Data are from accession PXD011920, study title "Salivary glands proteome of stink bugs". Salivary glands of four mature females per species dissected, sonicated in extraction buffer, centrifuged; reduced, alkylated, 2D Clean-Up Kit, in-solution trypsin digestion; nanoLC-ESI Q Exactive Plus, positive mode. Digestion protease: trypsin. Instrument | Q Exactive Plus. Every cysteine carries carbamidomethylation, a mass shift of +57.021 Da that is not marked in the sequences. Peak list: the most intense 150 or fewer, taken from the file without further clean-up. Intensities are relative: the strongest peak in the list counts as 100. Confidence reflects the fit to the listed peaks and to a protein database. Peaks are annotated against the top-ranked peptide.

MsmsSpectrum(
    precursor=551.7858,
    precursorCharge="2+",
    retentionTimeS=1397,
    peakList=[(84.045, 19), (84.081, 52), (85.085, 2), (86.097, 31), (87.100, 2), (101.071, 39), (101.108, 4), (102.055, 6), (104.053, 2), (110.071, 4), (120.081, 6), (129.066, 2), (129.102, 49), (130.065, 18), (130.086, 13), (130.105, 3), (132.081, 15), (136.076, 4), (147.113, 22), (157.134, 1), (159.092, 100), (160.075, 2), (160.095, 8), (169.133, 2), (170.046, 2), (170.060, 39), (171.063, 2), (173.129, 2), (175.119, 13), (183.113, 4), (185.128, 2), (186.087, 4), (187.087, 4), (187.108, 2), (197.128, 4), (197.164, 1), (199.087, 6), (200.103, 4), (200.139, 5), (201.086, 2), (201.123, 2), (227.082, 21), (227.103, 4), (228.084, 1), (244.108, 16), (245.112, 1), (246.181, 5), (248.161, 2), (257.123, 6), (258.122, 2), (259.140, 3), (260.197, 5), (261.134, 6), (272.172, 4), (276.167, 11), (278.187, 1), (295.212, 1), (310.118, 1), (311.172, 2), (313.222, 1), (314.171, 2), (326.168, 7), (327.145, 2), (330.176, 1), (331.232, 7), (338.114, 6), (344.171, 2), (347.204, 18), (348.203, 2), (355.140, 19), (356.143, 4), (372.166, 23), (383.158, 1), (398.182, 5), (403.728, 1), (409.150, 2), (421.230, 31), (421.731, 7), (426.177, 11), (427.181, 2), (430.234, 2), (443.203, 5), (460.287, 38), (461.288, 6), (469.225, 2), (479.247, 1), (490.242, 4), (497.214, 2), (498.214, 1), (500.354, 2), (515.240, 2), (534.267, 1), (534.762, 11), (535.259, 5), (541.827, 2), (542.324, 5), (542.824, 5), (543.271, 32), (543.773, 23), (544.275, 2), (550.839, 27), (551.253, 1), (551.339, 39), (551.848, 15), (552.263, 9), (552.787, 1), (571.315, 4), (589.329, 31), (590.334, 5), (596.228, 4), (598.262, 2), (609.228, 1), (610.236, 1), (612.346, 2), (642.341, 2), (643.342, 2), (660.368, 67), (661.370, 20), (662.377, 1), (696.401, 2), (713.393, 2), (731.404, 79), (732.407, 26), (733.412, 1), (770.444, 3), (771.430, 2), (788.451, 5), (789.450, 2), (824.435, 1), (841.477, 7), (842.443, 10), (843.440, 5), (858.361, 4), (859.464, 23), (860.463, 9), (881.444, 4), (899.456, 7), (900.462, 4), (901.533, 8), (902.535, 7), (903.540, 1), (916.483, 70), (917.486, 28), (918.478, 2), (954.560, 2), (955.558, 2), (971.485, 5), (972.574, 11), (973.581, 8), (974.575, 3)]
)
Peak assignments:
175.12 → y1
276.17 → y2
347.20 → y3
460.29 → y4
589.33 → y5
660.37 → y6
731.40 → y7
859.46 → y8
430.23 → y8^2
916.48 → y9
244.11 → b2
372.17 → b3
443.20 → b4
259.14 → y2-NH3
330.18 → y3-NH3
571.32 → y5-H2O
713.39 → y7-H2O
842.44 → y8-NH3
421.23 → y8-H2O^2
899.46 → y9-NH3
355.14 → b3-NH3
426.18 → b4-NH3
497.21 → b5-NH3
344.17 → a3
543.27 → parent-NH3^2
157.13 → int. LA-CO
185.13 → int. LA
186.09 → int. GQ
200.10 → int. QA
201.09 → int. AE
257.12 → int. GQA
314.17 → int. AEL
84.05 → immonium E-H2O
86.10 → immonium L/I
101.07 → immonium Q
102.06 → immonium E
159.09 → immonium W
87.10 → immonium L/I iso1
160.10 → immonium W iso1
245.11 → b2 iso1
356.14 → b3-NH3 iso1
421.73 → y8-H2O^2 iso1
427.18 → b4-NH3 iso1
461.29 → y4 iso1
498.21 → b5-NH3 iso1
543.77 → parent-NH3^2 iso1
544.28 → parent-NH3^2 iso2
590.33 → y5 iso1
661.37 → y6 iso1
662.38 → y6 iso2
732.41 → y7 iso1
733.41 → y7 iso2
843.44 → y8-NH3 iso1
860.46 → y8 iso1
900.46 → y9-NH3 iso1
917.49 → y9 iso1
Candidates:
  WGQAAELATR 99%
Mods: none
Calculated mass: 1101.5567 Da
Intensity explained: 60%
Cleavages seen: 9 of 9
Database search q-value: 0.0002
Order not fixed by the main ion series: none
Likely interfering peptide: KALQSLEALK [z=2] - y1 147.11, b2 200.14, y2 260.20, b3 313.22, y3 331.23, b7 770.44, y7 788.45, b8 841.48, y8 901.53, b9 954.56, y9 972.57